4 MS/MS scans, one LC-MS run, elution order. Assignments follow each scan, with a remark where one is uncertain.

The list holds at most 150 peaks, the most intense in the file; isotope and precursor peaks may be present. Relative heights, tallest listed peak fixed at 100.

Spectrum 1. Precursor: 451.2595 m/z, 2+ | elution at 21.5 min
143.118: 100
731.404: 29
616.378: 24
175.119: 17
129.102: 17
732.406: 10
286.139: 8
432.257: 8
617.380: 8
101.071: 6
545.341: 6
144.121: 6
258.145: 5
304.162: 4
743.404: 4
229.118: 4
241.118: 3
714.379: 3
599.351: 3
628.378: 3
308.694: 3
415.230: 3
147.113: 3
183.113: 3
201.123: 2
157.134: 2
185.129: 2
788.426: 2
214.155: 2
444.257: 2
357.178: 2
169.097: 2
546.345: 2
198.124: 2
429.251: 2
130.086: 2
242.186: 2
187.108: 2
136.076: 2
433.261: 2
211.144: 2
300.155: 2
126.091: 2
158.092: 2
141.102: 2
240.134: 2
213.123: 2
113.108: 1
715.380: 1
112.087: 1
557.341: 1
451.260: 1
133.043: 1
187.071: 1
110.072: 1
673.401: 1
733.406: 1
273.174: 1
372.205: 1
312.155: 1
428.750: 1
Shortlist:
  [+57.0215]-LDALKER: likely
Peak labels: 175.119 = y1, 304.162 = y2, 432.257 = y3, 545.341 = y4, 273.174 = y4++, 616.378 = y5, 308.694 = y5++, 731.404 = y6, 286.139 = b2, 357.178 = b3, 158.092 = y1-NH3, 415.230 = y3-NH3, 599.351 = y5-NH3, 714.379 = y6-NH3, 143.118 = a1, 258.145 = a2, 451.260 = precursor++, 157.134 = internal AL-CO, 185.129 = internal AL, 187.071 = internal DA, 242.186 = internal LK, 300.155 = internal DAL, 112.087 = R-NH3 immonium, 144.121 = a1 isotope, 433.261 = y3 isotope, 546.345 = y4 isotope, 617.380 = y5 isotope, 715.380 = y6-NH3 isotope, 732.406 = y6 isotope, 733.406 = y6 2nd isotope

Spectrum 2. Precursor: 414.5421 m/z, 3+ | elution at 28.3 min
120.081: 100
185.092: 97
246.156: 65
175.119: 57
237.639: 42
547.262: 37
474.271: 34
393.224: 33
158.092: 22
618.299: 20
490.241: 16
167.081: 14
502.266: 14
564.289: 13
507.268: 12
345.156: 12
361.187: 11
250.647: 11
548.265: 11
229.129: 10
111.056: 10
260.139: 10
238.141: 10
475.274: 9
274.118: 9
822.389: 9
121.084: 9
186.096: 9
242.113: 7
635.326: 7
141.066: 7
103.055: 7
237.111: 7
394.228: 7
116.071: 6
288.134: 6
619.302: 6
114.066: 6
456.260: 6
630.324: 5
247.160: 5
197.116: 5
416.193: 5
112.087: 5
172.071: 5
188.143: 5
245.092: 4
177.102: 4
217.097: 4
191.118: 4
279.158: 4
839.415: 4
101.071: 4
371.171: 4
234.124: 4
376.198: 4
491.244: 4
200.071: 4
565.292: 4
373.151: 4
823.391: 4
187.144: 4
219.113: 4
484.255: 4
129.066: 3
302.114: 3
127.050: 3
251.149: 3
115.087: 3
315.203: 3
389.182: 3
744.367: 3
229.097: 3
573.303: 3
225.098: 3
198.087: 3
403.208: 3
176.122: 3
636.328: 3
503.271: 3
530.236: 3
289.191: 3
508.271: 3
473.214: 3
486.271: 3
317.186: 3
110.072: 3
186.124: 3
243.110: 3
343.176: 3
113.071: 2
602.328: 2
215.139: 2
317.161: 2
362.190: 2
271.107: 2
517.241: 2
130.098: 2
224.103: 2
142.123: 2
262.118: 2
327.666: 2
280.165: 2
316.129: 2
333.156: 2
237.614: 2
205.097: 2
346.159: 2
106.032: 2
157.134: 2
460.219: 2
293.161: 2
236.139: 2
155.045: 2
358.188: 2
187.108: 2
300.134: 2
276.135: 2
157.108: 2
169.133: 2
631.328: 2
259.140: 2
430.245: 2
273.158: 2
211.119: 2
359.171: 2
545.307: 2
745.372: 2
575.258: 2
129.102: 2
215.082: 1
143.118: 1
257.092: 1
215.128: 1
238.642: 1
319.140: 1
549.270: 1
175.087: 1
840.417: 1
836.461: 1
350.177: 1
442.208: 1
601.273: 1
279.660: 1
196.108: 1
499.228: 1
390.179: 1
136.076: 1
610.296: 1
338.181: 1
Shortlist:
  [+57.0215]-ITMGFAGNFAR: likely
  ITM[+57.0215]GFAGNFAR: unlikely
Peak labels, taking the likeliest candidate: 175.119 = y1, 246.156 = y2, 393.224 = y3, 197.116 = y3++, 507.268 = y4, 564.289 = y5, 635.326 = y6, 839.415 = y8, 460.219 = b4, 157.108 = y1-H2O, 158.092 = y1-NH3, 229.129 = y2-NH3, 376.198 = y3-NH3, 490.241 = y4-NH3, 547.262 = y5-NH3, 618.299 = y6-NH3, 822.389 = y8-NH3, 442.208 = b4-H2O, 143.118 = a1, 101.071 = internal AG-CO, 129.066 = internal AG, 172.071 = internal GN, 177.102 = internal GF-CO, 191.118 = internal FA-CO, 205.097 = internal GF, 219.113 = internal FA, 234.124 = internal NF-CO, 243.110 = internal AGN, 262.118 = internal NF, 276.135 = internal GFA, 319.140 = internal GNF, 333.156 = internal NFA, 390.179 = internal FAGN, 112.087 = R-NH3 immonium, 120.081 = F immonium, 121.084 = F immonium isotope, 176.122 = y1 isotope, 247.160 = y2 isotope, 394.228 = y3 isotope, 491.244 = y4-NH3 isotope, 508.271 = y4 isotope, 548.265 = y5-NH3 isotope, 549.270 = y5-NH3 2nd isotope, 565.292 = y5 isotope, 619.302 = y6-NH3 isotope, 636.328 = y6 isotope, 823.391 = y8-NH3 isotope, 840.417 = y8 isotope

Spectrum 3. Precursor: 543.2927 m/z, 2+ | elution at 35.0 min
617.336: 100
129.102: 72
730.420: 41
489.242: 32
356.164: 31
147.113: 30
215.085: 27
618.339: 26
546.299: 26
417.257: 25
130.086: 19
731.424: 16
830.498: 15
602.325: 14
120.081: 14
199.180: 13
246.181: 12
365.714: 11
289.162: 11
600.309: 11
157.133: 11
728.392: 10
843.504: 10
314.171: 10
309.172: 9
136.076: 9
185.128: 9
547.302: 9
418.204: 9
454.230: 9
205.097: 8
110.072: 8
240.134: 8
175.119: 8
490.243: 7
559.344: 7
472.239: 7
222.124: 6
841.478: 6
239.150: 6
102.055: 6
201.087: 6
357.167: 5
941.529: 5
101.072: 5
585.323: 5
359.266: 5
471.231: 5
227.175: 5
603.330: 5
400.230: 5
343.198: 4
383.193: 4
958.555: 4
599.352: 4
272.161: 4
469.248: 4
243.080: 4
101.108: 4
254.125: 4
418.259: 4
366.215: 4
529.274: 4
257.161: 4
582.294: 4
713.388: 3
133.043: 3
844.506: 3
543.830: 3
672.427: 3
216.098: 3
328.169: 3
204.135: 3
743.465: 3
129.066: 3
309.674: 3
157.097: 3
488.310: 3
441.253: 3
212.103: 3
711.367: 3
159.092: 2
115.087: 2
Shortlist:
  C[+39.9949]VLLAENRK: likely
Peak labels: 147.113 = y1, 417.257 = y3, 546.299 = y4, 617.336 = y5, 309.172 = y5++, 730.420 = y6, 365.714 = y6++, 843.504 = y7, 243.080 = b2, 356.164 = b3, 469.248 = b4, 129.102 = y1-H2O, 130.086 = y1-NH3, 400.230 = y3-NH3, 529.274 = y4-NH3, 600.309 = y5-NH3, 713.388 = y6-NH3, 215.085 = a2, 328.169 = a3, 441.253 = a4, 157.133 = internal LA-CO, 185.128 = internal LA, 199.180 = internal LL-CO, 201.087 = internal AE, 227.175 = internal LL, 314.171 = internal LAE, 471.231 = internal AENR, 101.108 = K immonium, 102.055 = E immonium, 309.674 = y5++ isotope, 357.167 = b3 isotope, 366.215 = y6++ isotope, 418.259 = y3 isotope, 547.302 = y4 isotope, 618.339 = y5 isotope, 731.424 = y6 isotope, 844.506 = y7 isotope

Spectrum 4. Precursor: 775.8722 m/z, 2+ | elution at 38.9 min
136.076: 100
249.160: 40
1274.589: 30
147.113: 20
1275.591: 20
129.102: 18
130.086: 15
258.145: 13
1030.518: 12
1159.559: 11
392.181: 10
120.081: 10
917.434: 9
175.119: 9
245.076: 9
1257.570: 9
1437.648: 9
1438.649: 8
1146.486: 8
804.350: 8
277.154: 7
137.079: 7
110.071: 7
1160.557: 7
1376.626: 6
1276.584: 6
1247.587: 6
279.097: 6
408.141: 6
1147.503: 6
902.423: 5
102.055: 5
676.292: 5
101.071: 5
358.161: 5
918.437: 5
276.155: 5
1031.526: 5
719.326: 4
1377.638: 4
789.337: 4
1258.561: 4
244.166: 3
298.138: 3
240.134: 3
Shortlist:
  LYDELLQSYQEK, carrying a sodium ion in place of a proton (+21.982 Da) at an undetermined site: probable
Peak labels: 147.113 = y1, 298.138 = y2, 676.292 = y5, 804.350 = y6, 917.434 = y7, 1030.518 = y8, 1159.559 = y9, 1274.589 = y10, 1437.648 = y11, 719.326 = y11++, 277.154 = b2, 392.181 = b3, 129.102 = y1-H2O, 130.086 = y1-NH3, 1257.570 = y10-NH3, 249.160 = a2, 245.076 = internal DE, 279.097 = internal YD, 358.161 = internal DEL, 408.141 = internal YDE, 101.071 = Q immonium, 102.055 = E immonium, 136.076 = Y immonium, 137.079 = Y immonium isotope, 918.437 = y7 isotope, 1031.526 = y8 isotope, 1160.557 = y9 isotope, 1275.591 = y10 isotope, 1276.584 = y10 2nd isotope, 1438.649 = y11 isotope

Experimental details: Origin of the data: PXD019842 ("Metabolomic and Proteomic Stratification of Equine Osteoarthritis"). Organism of origin: Equus caballus. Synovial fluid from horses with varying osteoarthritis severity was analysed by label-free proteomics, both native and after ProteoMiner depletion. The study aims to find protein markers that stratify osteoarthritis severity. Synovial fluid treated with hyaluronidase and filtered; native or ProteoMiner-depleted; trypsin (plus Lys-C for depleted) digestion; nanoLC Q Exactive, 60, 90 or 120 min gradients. Conditions of this sample: material: synovial fluid; extract: native (no depletion). The protease used was trypsin. Measurements were performed with Q Exactive as the instrument.